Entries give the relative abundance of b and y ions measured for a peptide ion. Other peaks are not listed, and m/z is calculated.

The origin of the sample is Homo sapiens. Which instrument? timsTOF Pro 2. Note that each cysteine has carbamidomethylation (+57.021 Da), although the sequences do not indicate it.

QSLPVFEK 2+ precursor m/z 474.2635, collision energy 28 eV
276.155 372 y2
329.182 180 b3
423.224 599 y3
426.235 208 b4
522.292 282 y4
525.303 47 b5
619.345 999 y5
732.429 200 y6
819.461 180 y7

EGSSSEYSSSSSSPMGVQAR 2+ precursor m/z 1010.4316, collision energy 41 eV
246.156 999 y2
374.215 987 y3
530.305 280 y5
577.210 585 b6
758.398 353 y7
845.430 268 y8
914.337 439 b9
932.462 146 y9
1019.494 256 y10
1106.526 268 y11
1175.433 122 b12
1193.558 305 y12
1280.590 426 y13

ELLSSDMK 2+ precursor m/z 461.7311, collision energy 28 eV
243.134 155 b2
278.153 290 y2
356.218 148 b3
393.180 354 y3
480.212 367 y4
567.244 999 y5
680.328 716 y6
793.412 142 y7

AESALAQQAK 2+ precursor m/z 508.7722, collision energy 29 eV
218.150 637 y2
288.119 582 b3
346.208 285 y3
472.240 132 b5
474.267 362 y4
545.304 768 y5
658.388 670 y6
671.336 285 b7
729.425 999 y7
816.457 648 y8

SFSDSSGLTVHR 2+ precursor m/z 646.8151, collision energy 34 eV
312.178 480 y2
411.246 719 y3
512.294 559 y4
682.399 200 y6
769.432 719 y7
856.464 919 y8
971.490 999 y9
1058.522 220 y10

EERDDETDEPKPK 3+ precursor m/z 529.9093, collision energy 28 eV
235.160 604 y4++
244.166 352 y2
357.195 388 y6++
372.261 424 y3
387.649 453 b6++
407.719 467 y7++
415.194 86 b3
438.173 532 b7++
469.313 489 y4
472.240 496 y8++
495.686 331 b8++
530.221 72 b4
598.356 589 y5
645.247 999 b5
713.383 999 y6
721.307 331 b12++
774.290 410 b6
814.430 187 y7
875.338 288 b7
943.473 165 y8
990.365 374 b8
1119.407 323 b9

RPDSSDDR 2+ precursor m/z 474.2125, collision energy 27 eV
290.146 390 y2
369.188 376 b3
405.173 326 y3
456.220 170 b4
543.252 255 b5
579.237 255 y5
658.279 999 b6
694.264 468 y6
773.306 369 b7
791.317 71 y7

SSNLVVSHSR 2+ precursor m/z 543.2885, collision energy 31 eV
289.114 523 b3
399.210 279 y3
402.198 267 b4
486.242 500 y4
501.267 325 b5
585.310 999 y5
684.379 232 y6
797.463 430 y7

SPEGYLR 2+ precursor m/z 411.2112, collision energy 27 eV
288.203 177 y2
451.266 88 y3
508.288 737 y4
534.219 33 b5
637.330 999 y5
647.304 39 b6
734.383 223 y6

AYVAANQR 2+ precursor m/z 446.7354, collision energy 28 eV
235.108 632 b2
334.176 139 b3
417.220 354 y3
488.258 569 y4
559.295 999 y5
658.363 493 y6
821.426 468 y7

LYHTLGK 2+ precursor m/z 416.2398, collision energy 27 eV
204.134 121 y2
317.218 797 y3
414.214 535 b3
418.266 999 y4
515.261 565 b4
555.325 444 y5
718.388 414 y6

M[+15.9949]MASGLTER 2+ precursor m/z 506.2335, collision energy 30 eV
279.083 402 b2
350.120 305 b3
405.209 335 y3
518.293 67 y4
575.315 585 y5
607.258 274 b6
662.347 999 y6
733.384 646 y7
864.424 61 y8